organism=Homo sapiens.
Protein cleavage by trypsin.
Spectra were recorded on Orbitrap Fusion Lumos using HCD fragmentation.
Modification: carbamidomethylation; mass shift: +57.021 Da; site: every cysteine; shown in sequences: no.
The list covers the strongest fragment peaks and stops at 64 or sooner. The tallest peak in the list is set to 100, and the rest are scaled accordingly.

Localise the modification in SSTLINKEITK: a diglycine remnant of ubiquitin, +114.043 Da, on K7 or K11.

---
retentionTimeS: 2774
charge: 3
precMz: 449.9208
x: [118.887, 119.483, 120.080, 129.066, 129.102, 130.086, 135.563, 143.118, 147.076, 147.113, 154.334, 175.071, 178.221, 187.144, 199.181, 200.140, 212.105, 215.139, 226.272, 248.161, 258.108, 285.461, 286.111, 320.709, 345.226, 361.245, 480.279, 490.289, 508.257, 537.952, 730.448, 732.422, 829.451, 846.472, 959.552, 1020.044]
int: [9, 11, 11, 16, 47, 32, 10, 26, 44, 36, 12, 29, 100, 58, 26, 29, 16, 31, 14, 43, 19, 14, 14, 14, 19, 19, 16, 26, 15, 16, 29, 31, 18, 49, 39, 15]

What is seen for y1 at 147.113, y2 at 248.161 and y4 at 490.289 fits K7 and does not fit K11. The modification is located at K7, i.e. SSTLINK(+114.04)EITK.

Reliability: 99%
Fragment annotation:
- 147.113: y1 +K
- 248.161: y2 +T
- 361.245: y3 +I
- 490.289: y4 +E
- 732.422: y5 +K(+114.04)
- 846.472: y6 +N
- 959.552: y7 +I
- 480.279: y7²⁺
- 175.071: b2 +SS
- 129.102: y1-H2O
- 130.086: y1-NH3
- 258.108: b3-H2O
- 147.076: a2
- 187.144: int TL-CO
- 215.139: int TL